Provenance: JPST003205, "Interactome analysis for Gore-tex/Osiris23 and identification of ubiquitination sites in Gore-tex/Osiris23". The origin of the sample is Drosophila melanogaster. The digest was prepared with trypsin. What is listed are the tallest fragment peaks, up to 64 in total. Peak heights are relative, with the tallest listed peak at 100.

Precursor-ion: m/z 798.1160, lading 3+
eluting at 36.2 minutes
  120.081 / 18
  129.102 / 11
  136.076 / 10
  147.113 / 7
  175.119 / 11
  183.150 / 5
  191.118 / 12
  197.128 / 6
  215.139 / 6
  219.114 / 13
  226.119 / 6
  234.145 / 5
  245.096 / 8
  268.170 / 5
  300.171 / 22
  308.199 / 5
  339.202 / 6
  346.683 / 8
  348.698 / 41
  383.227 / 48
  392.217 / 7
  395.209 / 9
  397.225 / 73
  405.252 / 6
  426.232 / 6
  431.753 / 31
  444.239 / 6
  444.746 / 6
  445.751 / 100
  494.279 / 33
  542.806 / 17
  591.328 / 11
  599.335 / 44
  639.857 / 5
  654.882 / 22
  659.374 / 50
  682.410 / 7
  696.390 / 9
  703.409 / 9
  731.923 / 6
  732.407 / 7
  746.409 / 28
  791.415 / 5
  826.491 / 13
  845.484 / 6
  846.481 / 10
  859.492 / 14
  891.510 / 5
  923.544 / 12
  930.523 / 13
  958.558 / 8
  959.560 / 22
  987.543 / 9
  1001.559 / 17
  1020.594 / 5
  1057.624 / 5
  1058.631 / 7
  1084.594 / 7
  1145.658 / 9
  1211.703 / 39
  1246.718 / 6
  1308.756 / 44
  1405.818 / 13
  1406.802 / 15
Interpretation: VVRPM(ox)PPPPPPPIAALSPGLASSK - near certain
PTMs: oxidation on M5 | Calculated monoisotopic mass: 2391.3348 Da | Precursor error: -3.6 ppm | Cleavages seen: 16 of 23 | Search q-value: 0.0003 | Source protein: Anillin (scra, Q9V4P1) | Organism: Drosophila melanogaster | Precursor neutral mass: 2391.326 Da | Order taken from the database: V1-M5, P18-L20, A21-S22
Labelled peaks:
129.102: y1-H2O
147.113: y1
234.145: y2
245.096: PM(ox) internal
300.171: b5++
308.199: PPI internal
339.202: PGLA internal
348.698: b6++
392.217: y4
397.225: b7++
405.252: PPPI internal
445.751: b8++
494.279: b9++
542.806: b10++
591.328: b11++
599.335: b5
639.857: b12++
654.882: y14++
659.374: y7
696.390: b6
703.409: y15++
731.923: b14++
746.409: y8
826.491: b8-CH4SO
859.492: y9
923.544: b9-CH4SO
930.523: y10
959.560: a9
987.543: b9
1001.559: y11
1084.594: b10
1211.703: y13
1308.756: y14
1405.818: y15